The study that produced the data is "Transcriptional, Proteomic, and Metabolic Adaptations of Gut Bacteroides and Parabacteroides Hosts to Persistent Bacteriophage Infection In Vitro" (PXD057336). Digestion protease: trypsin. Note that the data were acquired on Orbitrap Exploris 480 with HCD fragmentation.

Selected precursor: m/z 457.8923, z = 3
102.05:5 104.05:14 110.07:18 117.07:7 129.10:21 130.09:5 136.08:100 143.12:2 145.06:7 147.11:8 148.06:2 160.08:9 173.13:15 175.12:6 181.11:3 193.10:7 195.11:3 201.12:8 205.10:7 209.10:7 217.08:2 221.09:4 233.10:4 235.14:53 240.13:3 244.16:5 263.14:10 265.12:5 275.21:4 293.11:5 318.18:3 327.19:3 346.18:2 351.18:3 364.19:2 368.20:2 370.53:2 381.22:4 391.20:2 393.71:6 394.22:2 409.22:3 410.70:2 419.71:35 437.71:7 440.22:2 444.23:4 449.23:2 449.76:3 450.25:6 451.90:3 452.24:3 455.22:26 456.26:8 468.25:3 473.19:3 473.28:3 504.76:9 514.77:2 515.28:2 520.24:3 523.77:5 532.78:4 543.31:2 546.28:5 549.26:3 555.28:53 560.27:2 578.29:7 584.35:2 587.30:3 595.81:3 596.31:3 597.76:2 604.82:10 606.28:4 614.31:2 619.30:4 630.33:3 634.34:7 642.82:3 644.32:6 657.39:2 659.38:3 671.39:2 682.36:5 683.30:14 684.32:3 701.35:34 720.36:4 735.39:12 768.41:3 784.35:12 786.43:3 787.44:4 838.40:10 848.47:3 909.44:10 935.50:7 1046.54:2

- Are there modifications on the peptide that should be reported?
  No.

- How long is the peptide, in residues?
  Residues: 12.

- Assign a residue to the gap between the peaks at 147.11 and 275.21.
  A residue mass of 128.09, that of lysine (K), matches the observed gap of 128.10.

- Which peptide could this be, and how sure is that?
  SGYESLTTEEKK
Confidence: near certain, 99%
Alternative assignments: none

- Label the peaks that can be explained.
  102.05 imm. E, 117.07 a2, 129.10 y1-H2O, 130.09 y1-NH3, 136.08 imm. Y, 145.06 b2, 147.11 y1, 275.21 y2, 368.20 y6²⁺, 468.25 y8²⁺, 515.28 y4-H2O, 523.77 y9-H2O²⁺, 532.78 y9²⁺, 614.31 y10²⁺, 634.34 y5, 642.82 y11²⁺, 735.39 y6, 848.47 y7, 935.50 y8, 1046.54 y9-H2O
Probably mixed in: YVTVAHGGHGAFR (3+), giving 175.12 y1, 263.14 b2, 364.19 b3, 450.25 y4, 587.30 y5, 644.32 y6, 701.35 y7, 838.40 y8, 909.44 y9